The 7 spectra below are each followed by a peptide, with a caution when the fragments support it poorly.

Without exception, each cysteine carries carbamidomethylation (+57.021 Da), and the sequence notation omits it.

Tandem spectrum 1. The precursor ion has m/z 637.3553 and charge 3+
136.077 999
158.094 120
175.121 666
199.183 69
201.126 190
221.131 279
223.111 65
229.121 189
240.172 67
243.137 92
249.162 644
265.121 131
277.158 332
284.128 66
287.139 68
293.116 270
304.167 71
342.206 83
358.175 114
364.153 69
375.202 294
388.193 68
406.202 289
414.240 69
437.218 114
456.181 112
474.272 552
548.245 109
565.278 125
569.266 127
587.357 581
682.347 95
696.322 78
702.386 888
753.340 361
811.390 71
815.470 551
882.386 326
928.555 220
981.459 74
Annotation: {"175.121": "y1", "304.167": "y2", "375.202": "y3", "474.272": "y4", "587.357": "y5", "702.386": "y6", "815.470": "y7", "928.555": "y8", "277.158": "b2", "406.202": "b3", "569.266": "b4", "682.347": "b5", "811.390": "b6", "158.094": "y1-NH3", "287.139": "y2-NH3", "358.175": "y3-NH3", "388.193": "b3-H2O", "249.162": "a2", "201.126": "internal ID-CO", "229.121": "internal ID", "243.137": "internal IE", "265.121": "internal YE-CO", "293.116": "internal YE", "342.206": "internal IID", "456.181": "internal YEY", "136.077": "imm Y"}
First choice: LYEYIEK(ac)IIDIVAER with an M+1 precursor - 95%
Molecular formula: C89H141N19O27; Explained intensity: 81%; Stretches of unproven order: L1-Y2

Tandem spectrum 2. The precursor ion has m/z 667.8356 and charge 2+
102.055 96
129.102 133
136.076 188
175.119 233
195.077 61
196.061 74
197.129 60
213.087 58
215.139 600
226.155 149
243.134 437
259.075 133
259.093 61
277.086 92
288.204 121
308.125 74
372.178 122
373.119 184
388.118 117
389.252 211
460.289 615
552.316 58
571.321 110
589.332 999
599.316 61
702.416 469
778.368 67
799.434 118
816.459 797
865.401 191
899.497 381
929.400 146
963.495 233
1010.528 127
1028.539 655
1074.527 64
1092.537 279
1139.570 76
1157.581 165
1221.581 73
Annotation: {"175.119": "y1", "288.204": "y2", "389.252": "y3", "460.289": "y4", "589.332": "y5", "702.416": "y6", "816.459": "y7", "963.495": "y8", "1092.537": "y9", "1221.581": "y10", "243.134": "b2", "372.178": "b3", "571.321": "y5-H2O", "799.434": "y7-NH3", "899.497": "y8-CH4SO", "1028.539": "y9-CH4SO", "1074.527": "y9-H2O", "1157.581": "y10-CH4SO", "929.400": "b8-NH3", "215.139": "a2", "259.075": "internal EM(ox)-H2O", "259.093": "internal EE", "277.086": "internal EM(ox)", "102.055": "imm E"}
First choice: LEEM(ox)NLEATLR - 99%
Molecular formula: C55H95N15O21S; Explained intensity: 81%; Stretches of unproven order: none

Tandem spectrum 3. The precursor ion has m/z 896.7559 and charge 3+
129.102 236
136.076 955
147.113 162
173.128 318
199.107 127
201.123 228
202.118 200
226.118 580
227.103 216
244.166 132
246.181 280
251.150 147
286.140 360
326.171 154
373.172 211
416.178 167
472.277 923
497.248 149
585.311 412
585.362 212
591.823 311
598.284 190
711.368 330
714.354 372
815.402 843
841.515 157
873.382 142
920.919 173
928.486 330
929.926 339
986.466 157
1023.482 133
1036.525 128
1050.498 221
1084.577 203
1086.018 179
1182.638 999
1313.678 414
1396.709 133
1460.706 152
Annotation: no assignments
First choice: no peptide assigned

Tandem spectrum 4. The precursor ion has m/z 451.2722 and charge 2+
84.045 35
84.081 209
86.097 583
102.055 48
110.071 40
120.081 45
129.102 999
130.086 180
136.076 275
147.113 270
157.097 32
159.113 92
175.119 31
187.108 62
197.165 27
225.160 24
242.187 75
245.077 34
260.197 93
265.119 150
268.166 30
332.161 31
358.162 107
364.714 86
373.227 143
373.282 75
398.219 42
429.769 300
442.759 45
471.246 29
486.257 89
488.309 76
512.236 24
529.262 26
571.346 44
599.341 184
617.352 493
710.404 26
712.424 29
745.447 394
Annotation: {"147.113": "y1", "260.197": "y2", "373.282": "y3", "488.309": "y4", "129.102": "y1-H2O", "130.086": "y1-NH3", "242.187": "y2-H2O", "442.759": "prec-NH3^2", "84.045": "imm E-H2O", "84.081": "imm K-NH3", "86.097": "imm L/I", "102.055": "imm E"}
First choice: KERN(deam)ILK - 90%
Molecular formula: C39H72N12O12; Explained intensity: 48%; Stretches of unproven order: K1-R3

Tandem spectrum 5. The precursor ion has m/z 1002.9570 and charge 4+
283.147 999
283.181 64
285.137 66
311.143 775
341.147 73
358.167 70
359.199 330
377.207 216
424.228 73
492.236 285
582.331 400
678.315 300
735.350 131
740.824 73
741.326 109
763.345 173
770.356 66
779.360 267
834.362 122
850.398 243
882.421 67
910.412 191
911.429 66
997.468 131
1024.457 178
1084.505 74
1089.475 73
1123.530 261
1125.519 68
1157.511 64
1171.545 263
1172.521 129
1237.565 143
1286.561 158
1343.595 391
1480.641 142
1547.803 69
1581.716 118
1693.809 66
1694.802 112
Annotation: no assignments
First choice: no peptide assigned

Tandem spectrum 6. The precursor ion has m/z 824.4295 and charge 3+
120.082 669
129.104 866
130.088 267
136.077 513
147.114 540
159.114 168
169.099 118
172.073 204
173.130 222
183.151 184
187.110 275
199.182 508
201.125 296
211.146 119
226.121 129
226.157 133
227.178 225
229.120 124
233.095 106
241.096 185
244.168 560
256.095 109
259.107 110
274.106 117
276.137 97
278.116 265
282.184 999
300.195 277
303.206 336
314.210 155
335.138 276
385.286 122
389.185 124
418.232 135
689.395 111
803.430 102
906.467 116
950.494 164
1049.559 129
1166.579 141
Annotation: no assignments
First choice: not identified

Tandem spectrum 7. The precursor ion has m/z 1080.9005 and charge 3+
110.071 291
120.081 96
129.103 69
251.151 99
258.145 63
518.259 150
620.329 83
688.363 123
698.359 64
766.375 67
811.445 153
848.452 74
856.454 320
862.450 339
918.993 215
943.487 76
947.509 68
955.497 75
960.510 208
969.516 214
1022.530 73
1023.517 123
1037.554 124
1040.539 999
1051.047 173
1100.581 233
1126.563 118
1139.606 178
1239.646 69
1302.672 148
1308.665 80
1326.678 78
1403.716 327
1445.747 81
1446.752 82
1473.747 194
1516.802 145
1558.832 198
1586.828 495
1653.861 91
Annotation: no assignments
First choice: unidentified

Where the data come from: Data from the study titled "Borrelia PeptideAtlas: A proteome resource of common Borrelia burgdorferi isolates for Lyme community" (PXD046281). Biological source: Borreliella burgdorferi. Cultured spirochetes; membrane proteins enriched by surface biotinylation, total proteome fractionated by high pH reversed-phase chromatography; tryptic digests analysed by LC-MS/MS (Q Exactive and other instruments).